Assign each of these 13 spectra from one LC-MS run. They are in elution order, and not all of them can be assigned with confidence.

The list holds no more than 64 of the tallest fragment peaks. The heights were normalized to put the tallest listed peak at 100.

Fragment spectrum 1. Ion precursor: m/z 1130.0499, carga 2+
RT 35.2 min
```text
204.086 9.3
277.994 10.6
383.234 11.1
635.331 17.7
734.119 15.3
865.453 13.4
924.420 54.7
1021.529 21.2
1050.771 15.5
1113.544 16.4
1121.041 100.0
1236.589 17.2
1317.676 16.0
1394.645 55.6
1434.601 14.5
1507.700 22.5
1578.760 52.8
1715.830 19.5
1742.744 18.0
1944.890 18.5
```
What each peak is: parent-H2O++ 1121.041, y12 1394.645, y8 924.420, y14 1578.760, y13 1507.700, y15 1715.830, y17 1944.890, b11 1236.589, b12-H2O 1317.676, b8 865.453
Possible sequences:
* SKVN(+0.98)NHALNQEVSAYNNAER - 0.50
* SKVNN(+0.98)HALNQEVSAYNNAER - 0.35
* SKVNNHALNQEVSAYNNAER as its M+1 isotope - 0.05

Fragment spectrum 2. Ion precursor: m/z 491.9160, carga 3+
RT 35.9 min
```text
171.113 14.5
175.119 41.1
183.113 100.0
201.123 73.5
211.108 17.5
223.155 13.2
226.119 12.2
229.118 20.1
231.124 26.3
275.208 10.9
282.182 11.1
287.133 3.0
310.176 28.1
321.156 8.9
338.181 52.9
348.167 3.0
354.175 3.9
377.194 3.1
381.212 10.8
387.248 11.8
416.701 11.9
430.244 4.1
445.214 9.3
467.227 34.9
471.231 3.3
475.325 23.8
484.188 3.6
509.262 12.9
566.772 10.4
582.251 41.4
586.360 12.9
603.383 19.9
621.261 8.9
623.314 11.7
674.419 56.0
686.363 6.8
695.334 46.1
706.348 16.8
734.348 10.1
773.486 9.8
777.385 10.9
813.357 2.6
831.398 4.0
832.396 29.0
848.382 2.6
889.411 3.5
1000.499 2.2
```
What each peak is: a2 201.123, y2 338.181, y5 695.334, y4 582.251, y1 175.119, y3 467.227, y6 832.396, b2 229.118, b2-H2O 211.108, y7++ 509.262, y6++ 416.701, y9++ 623.314, y8++ 566.772, y2-NH3 321.156, y5++ 348.167
Possible sequences:
* EVLDK(+57.02)HIDEYR - 0.70

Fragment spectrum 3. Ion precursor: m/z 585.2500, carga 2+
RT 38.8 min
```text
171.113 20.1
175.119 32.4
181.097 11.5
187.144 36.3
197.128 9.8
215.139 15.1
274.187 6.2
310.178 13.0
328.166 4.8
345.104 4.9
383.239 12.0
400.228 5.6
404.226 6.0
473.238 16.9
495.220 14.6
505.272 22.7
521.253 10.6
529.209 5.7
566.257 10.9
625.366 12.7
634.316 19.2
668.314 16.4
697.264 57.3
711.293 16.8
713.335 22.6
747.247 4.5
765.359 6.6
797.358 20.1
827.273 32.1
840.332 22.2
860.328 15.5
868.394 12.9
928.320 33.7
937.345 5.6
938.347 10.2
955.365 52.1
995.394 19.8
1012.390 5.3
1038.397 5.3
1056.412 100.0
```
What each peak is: y8 1056.412, b6 697.264, y7 955.365, a2 187.144, y6 840.332, y3 473.238, y5 711.293, b7 860.328, b2 215.139, y2 310.178, b2-H2O 197.128, y7-H2O 937.345, y8-H2O 1038.397
Possible sequences:
* ITDETDYYK + a sodium ion in place of a proton (+21.982 Da) (site open) - 0.90

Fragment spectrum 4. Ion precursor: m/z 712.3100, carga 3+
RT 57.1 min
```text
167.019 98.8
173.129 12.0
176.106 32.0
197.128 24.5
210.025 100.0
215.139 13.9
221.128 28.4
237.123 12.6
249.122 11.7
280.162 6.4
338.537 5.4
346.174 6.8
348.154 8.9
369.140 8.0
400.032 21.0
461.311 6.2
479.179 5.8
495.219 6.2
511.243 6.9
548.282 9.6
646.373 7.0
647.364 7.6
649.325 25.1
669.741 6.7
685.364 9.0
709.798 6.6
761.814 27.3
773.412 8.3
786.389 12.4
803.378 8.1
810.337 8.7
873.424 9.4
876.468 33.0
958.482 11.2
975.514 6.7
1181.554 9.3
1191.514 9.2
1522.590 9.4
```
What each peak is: a2 221.128, y14++ 761.814, y6 649.325, y7 786.389, b2 249.122, y5 548.282, y8 873.424, y11 1191.514, b4-H2O 495.219
Possible sequences:
* FTYTVSEDGC(+57.02)TSHTGTWGK as its M+1 isotope - 0.90
Chemical formula: C92H132N24O33S | Intensity explained: 22% | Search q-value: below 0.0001

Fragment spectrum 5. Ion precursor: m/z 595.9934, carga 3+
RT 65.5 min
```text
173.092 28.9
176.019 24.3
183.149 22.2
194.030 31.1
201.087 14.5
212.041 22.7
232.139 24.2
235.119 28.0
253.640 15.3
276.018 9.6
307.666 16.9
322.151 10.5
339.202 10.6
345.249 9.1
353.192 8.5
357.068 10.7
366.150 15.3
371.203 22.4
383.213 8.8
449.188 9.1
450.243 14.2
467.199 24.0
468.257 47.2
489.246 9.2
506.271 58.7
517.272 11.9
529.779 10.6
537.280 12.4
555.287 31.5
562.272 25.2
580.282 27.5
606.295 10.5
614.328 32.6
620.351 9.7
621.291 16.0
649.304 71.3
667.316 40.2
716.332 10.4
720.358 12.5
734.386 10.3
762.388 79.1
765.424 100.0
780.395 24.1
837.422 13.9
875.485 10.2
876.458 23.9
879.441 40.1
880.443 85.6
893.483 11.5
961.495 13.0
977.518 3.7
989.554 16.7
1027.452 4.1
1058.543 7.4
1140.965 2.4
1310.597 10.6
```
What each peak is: y7 765.424, b7-H2O 762.388, b6-H2O 649.304, y4 468.257, b6 667.316, y5 555.287, int. PH 235.119, b5 580.282, b5-H2O 562.272, b7 780.395, b4 467.199, b8-NH3 876.458, y3 371.203, b3 366.150, y4-H2O 450.243, y5-H2O 537.280, b8 893.483, int. IQP 339.202, int. SPH 322.151, b4-H2O 449.188, y7++ 383.213, y3-H2O 353.192
Possible sequences:
* (+43.01)-GQHTLSLIQPISPHSK - 0.90
Chemical formula: C78H128N24O24 | Precursor mass error: +2.8 ppm | Intensity explained: 51% | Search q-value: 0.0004

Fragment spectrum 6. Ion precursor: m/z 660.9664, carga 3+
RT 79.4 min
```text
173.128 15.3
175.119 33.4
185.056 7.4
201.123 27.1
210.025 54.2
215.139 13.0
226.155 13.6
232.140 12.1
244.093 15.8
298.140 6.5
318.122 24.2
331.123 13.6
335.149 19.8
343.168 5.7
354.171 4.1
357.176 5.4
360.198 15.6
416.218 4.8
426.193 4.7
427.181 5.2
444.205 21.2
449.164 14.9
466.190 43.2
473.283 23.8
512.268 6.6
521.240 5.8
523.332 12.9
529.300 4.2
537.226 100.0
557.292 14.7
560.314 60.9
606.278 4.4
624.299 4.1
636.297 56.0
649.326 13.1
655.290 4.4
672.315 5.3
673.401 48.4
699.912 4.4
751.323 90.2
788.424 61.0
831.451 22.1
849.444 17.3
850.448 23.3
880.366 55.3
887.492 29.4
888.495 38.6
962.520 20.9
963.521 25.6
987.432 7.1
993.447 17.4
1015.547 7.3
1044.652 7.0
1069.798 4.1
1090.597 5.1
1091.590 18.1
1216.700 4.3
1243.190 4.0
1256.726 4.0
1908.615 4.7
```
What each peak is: y4 537.226, y6 751.323, y5 636.297, y7 880.366, y3 466.190, y1 175.119, b2 201.123, y2-NH3 318.122, b4 444.205, y2 335.149, y8 993.447, int. NE 244.093, a2 173.128, y3-NH3 449.164, b5 557.292, int. SNE 331.123, b9 987.432, b3-NH3 298.140, int. NEI 357.176, b6 672.315, b4-NH3 427.181, b4-H2O 426.193, b6-NH3 655.290, a5 529.300
Possible sequences:
* LSNEIDNSNLEDVAMC(+57.02)R as its M+1 isotope - 0.99
Chemical formula: C78H130N24O32S2 | Intensity explained: 50% | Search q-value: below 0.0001

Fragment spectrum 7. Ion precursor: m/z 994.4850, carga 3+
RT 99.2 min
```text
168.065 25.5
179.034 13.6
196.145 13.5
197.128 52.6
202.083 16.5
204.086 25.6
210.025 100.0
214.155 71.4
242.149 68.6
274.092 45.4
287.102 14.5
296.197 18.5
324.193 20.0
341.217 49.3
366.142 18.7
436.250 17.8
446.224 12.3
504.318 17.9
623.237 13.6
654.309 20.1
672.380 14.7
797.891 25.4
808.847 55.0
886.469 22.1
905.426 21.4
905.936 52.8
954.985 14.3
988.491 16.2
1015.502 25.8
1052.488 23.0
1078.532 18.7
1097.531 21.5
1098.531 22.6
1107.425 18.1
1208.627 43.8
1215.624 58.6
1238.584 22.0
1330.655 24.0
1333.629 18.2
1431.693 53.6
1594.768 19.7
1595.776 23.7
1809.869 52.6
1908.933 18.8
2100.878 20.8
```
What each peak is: a2 214.155, b2 242.149, y15 1809.869, b3 341.217, y19++ 1097.531, y15++ 905.426, b6-NH3 654.309, b3-NH3 324.193, y16 1908.933
Possible sequences:
* QLVSNEN(+0.98)GDLVSRYTDDLETQHVFAK as its M+2 isotope - 0.40
* QLVSNENGDLVSRYTDDLETQHVFAK as its M+3 isotope - 0.10
* QLVSN(+0.98)ENGDLVSRYTDDLETQHVFAK as its M+2 isotope - 0.05

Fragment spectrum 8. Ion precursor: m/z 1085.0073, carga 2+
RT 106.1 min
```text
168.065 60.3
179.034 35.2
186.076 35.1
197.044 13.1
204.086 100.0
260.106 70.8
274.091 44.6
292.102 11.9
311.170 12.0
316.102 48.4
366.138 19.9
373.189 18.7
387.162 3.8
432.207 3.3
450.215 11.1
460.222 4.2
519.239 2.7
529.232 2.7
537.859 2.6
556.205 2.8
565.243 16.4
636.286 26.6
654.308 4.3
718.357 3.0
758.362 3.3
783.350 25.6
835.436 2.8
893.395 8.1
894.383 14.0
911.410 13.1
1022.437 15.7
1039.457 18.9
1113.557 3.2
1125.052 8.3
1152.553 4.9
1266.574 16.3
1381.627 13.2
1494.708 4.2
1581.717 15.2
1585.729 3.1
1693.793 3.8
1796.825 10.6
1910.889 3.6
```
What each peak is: b2 260.106, y6 636.286, y7 783.350, y9 1039.457, b3 373.189, y5 565.243, y11 1266.574, y9-NH3 1022.437, y14 1581.717, y8-NH3 894.383, y12 1381.627, y8 911.410, y4 450.215, y16 1796.825, y8-H2O 893.395, y10 1152.553, y13 1494.708, b4 460.222, y4-H2O 432.207
Possible sequences:
* MQLSQSLDNLQQFADS(+27.99)TSK - 0.40
* MQLSQSLDNLQQFADSTS(+27.99)K - 0.40
* MQLSQSLDNLQQFADST(+27.99)SK - 0.05

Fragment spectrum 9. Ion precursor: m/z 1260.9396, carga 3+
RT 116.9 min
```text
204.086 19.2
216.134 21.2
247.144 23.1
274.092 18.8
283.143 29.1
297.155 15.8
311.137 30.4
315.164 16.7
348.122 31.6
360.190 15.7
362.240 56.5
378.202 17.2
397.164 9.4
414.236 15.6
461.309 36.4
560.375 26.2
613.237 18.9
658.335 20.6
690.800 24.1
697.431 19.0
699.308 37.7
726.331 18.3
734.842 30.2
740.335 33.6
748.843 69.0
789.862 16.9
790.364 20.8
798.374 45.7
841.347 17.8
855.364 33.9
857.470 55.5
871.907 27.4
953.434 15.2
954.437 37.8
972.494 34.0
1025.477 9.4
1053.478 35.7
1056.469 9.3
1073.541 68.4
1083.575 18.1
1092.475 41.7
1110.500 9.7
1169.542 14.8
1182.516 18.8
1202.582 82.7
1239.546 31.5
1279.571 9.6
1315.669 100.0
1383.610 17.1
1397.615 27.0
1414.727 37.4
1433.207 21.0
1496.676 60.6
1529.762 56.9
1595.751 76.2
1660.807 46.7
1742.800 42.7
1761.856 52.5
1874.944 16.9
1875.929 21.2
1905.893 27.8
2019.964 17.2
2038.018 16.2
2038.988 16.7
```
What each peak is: y11 1315.669, y10 1202.582, b15 1595.751, b14++ 748.843, y9 1073.541, b14 1496.676, y13 1529.762, y3 362.240, y7 857.470, y15 1761.856, y14 1660.807, b15++ 798.374, b16 1742.800, b10-H2O 1092.475, b13++ 699.308, y12 1414.727, y4 461.309, b9 1053.478, y8 972.494, b14-NH3++ 740.335, int. TMD 348.122, b11 1239.546, int. FY 311.137, int. FY-CO 283.143, b17 1905.893, b16++ 871.907, b13 1397.615, y5 560.375, b13-NH3++ 690.800, int. VF 247.144, int. SK 216.134, b15-NH3++ isotope 790.364, y11++ 658.335, y6 697.431, int. YLT 378.202, y17-H2O 2019.964, b15-NH3++ 789.862, y16 1874.944, b3 315.164, y17 2038.018, b3-H2O 297.155, int. YLT-H2O 360.190, b4 414.236, b17++ 953.434, b10 1110.500, int. C(+57.02)HV 397.164, a9 1025.477
Possible sequences:
* LSNVNQMEHGETGVVFYLTMDVLETDC(+57.02)HVVSKK as its M+1 isotope - 0.99
Chemical formula: C163H259N43O54S3 | Intensity explained: 83% | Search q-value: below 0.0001

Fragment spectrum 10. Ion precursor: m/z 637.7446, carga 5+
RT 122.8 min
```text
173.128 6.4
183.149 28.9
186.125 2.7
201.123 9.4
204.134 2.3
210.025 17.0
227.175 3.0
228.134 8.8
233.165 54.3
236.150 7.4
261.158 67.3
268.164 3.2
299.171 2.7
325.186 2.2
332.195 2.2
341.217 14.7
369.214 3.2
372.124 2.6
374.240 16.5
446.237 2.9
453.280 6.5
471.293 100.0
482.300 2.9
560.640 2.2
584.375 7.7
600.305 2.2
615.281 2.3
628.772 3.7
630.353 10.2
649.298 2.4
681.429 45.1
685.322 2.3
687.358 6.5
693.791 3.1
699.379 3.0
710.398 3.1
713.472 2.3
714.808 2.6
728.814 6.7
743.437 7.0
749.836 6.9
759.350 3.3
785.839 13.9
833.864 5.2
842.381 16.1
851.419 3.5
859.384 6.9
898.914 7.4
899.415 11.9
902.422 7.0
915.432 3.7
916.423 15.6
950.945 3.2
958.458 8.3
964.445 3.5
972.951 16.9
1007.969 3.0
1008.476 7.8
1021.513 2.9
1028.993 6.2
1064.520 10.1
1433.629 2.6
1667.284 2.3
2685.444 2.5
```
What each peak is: y5 471.293, b2 261.158, a2 233.165, y7 681.429, b3 374.240, y7++ 341.217, int. LN 228.134, y6 584.375, y5++ 236.150, b18++ 1028.993, int. PLG 268.164, int. FLNA 446.237, int. LNA 299.171, y2-H2O 186.125, y2 204.134, int. FIA 332.195, int. PLGG 325.186
Possible sequences:
* LFLNAEATAAYHFNNEHIFIAIPLPLGGK as its M+3 isotope - 0.85
Chemical formula: C151H225N37O39 | Intensity explained: 53% | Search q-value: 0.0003

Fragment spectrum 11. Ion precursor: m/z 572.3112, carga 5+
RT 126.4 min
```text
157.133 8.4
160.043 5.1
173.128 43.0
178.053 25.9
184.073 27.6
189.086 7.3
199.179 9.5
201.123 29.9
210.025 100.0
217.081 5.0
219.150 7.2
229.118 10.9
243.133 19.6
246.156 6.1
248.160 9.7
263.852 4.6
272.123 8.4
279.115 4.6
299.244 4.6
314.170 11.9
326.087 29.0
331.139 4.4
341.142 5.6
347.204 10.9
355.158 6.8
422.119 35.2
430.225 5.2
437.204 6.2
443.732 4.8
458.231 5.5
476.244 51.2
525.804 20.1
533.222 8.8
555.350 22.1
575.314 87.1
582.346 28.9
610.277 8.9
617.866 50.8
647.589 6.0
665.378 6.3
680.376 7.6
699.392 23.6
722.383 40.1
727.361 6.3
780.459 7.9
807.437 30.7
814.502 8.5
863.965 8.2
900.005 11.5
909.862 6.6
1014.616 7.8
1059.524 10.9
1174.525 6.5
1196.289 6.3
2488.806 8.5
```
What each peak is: y11++ 617.866, y14++ 807.437, y10++ 582.346, y12++ 699.392, y5 555.350, y9++ 525.804, int. ALE 314.170, y2 248.160, b5 533.222, y15++ 863.965, y7 780.459, b2 189.086, b7-H2O 727.361
Possible sequences:
* STQDTIVALEALSEYALNRPQPPITK as its M+2 isotope - 0.90
Chemical formula: C126H207N33O42 | Intensity explained: 25% | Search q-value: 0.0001

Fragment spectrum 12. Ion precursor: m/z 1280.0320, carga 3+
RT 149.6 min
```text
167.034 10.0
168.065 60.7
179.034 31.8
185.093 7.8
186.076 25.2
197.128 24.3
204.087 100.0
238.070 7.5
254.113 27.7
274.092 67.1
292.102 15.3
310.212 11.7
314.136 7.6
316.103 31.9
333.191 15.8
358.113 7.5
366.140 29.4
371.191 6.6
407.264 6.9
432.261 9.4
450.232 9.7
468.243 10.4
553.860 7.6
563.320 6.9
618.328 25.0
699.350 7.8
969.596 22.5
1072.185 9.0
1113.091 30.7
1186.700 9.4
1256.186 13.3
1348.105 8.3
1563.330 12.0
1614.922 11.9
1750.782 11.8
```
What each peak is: y20++ 1113.091, b2-H2O 197.128, y8 969.596, y2 333.191, y28++ 1563.330, y14 1614.922, b3-H2O 310.212, y3 432.261, int. SEP 314.136, b4-H2O 407.264
Possible sequences:
* ITLPSSITSWQITAIGLSN(+0.98)THGIC(+57.02)VSEPLTLIVWK as its M+1 isotope - 0.30
* ITLPSSITSWQITAIGLSNTHGIC(+57.02)VSEPLTLIVWK as its M+2 isotope - 0.25

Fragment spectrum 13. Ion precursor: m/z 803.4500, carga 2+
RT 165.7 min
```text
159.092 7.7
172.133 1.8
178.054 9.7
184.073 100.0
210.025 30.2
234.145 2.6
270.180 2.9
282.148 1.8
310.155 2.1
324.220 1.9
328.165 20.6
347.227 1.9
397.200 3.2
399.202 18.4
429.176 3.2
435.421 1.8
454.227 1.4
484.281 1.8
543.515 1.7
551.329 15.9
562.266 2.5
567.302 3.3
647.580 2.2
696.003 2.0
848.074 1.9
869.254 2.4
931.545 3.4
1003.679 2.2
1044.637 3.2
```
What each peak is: b2 328.165, b3 399.202, W immonium 159.092, y8 931.545, y9 1044.637, y2 234.145, b4 562.266, b2-H2O 310.155, y3 347.227
Possible sequences:
* (+27.99)-LWAYLTIQELLSK - 0.85
Chemical formula: C77H120N16O21 | Precursor mass error: +2.5 ppm | Intensity explained: 25% | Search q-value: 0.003

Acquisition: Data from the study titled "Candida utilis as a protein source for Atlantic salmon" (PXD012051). Source species: Salmo salar. Sample conditions: material: blood plasma. Digestion: trypsin. MS instrument: Q Exactive.